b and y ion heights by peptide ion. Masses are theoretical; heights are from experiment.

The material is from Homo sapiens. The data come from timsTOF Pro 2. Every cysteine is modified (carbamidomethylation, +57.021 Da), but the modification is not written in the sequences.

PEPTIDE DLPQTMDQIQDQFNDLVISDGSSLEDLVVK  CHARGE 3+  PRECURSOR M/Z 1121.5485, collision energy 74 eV
229.118/31(b2) 246.181/39(y2) 326.171/19(b3) 345.250/59(y3) 454.230/39(b4) 458.334/48(y4) 555.277/90(b5) 573.361/32(y5)
624.820/33(y12++) 681.362/64(y13++) 686.318/41(b6) 702.403/43(y6) 730.896/31(y14++) 787.438/33(y15++) 801.345/35(b7) 815.487/46(y7)
901.973/28(y17++) 902.519/57(y8) 929.403/48(b8) 975.507/45(y18++) 989.551/35(y9) 1042.487/51(b9) 1046.573/34(y10) 1097.050/48(y20++)
1161.079/30(y21++) 1161.600/16(y11) 1170.546/43(b10) 1217.621/32(y22++) 1248.632/93(y12) 1285.573/26(b11) 1361.716/100(y13) 1413.631/25(b12)
1460.784/39(y14) 1560.700/13(b13) 1573.868/14(y15) 1674.743/14(b14) 1688.895/25(y16) 1789.770/4(b15) 1802.938/23(y17) 1902.854/11(b16)
1950.007/5(y18)

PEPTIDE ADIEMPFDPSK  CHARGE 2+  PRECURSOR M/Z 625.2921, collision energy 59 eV
234.145/28(y2) 300.155/15(b3) 331.198/83(y3) 429.198/23(b4) 446.225/42(y4) 560.238/17(b5) 593.293/18(y5) 690.346/100(y6)
821.386/27(y7) 950.429/3(y8) 1063.513/14(y9) 1178.540/17(y10)

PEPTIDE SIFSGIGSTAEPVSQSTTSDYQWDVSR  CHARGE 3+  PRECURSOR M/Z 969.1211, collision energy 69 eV
201.123/55(b2) 262.151/83(y2) 348.192/68(b3) 361.219/100(y3) 435.224/39(b4) 476.246/93(y4) 492.245/29(b5) 578.257/40(y9++)
605.329/36(b6) 662.326/48(y5) 662.351/47(b7) 679.305/48(y11++) 749.383/52(b8) 790.384/60(y6) 830.366/53(y14++) 850.430/8(b9)
928.427/58(y16++) 953.448/48(y7) 992.948/67(y17++) 1050.510/28(b11) 1068.474/30(y8) 1147.563/18(b12) 1155.506/67(y9) 1246.631/43(b13)
1256.554/52(y10) 1279.586/21(y24++) 1333.663/18(b14) 1357.602/34(y11) 1444.634/15(y12) 1572.693/25(y13) 1659.724/33(y14) 1855.846/47(y16)

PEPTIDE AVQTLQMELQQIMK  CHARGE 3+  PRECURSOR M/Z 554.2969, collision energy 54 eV
278.153/52(y2) 299.171/100(b3) 391.237/51(y3) 400.219/43(b4) 513.303/25(b5) 519.296/58(y4) 641.362/31(b6) 647.354/17(y5)
760.439/33(y6) 889.481/11(y7) 1020.522/44(y8) 1148.580/71(y9) 1383.730/6(b12)

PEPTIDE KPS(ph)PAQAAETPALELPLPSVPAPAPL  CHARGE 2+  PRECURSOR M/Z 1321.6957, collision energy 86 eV
226.155/54(b2) 229.155/100(y2) 300.192/40(y3) 397.245/75(y4) 468.282/45(y5) 561.243/35(b5) 565.334/69(y6) 664.403/39(y7)
689.302/26(b6) 760.339/13(b7) 831.376/22(b8) 848.488/34(y9) 960.419/9(b9) 961.572/13(y10) 1058.625/44(y11) 1061.466/23(b10)
1171.708/9(y12) 1229.556/19(b12) 1300.751/16(y13) 1342.640/5(b13) 1471.683/8(b14) 1581.925/20(y16) 1584.767/45(b15) 1682.973/9(y17)
1794.904/18(b17) 1812.015/11(y18) 1978.989/4(b19)

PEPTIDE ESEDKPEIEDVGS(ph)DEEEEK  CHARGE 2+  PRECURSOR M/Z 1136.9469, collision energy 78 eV
217.082/70(b2) 276.155/81(y2) 405.198/90(y3) 461.151/75(b4) 534.241/100(y4) 589.246/24(b5) 663.283/48(y5) 686.299/92(b6)
778.310/51(y6) 815.342/40(b7) 928.426/67(b8) 1002.330/22(y8) 1057.468/36(b9) 1101.398/26(y9) 1172.495/59(b10) 1216.425/52(y10)
1271.564/19(b11) 1345.468/54(y11) 1684.647/48(y14)

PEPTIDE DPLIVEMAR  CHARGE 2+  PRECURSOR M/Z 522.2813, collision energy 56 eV
175.119/76(y1) 326.171/54(b3) 439.255/66(b4) 605.308/89(y5) 718.392/100(y6)

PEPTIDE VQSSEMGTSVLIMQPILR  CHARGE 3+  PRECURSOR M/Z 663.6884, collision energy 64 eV
175.119/61(y1) 228.134/79(b2) 249.674/73(y4++) 288.203/69(y2) 315.166/66(b3) 401.287/39(y3) 498.340/100(y4) 531.241/24(b5)
626.398/65(y5) 662.281/47(b6) 719.303/19(b7) 757.439/91(y6) 794.433/46(y14++) 820.351/37(b8) 870.523/95(y7) 983.607/30(y8)
1082.675/32(y9) 1119.535/27(b11) 1169.708/26(y10) 1327.777/18(y12) 1458.817/7(y13) 1587.860/17(y14)

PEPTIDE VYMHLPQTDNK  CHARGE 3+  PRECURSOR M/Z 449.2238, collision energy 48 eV
261.156/99(y2) 376.183/98(y3) 477.230/100(y4) 531.238/61(b4) 605.289/43(y5) 702.342/67(y6) 815.426/47(y7)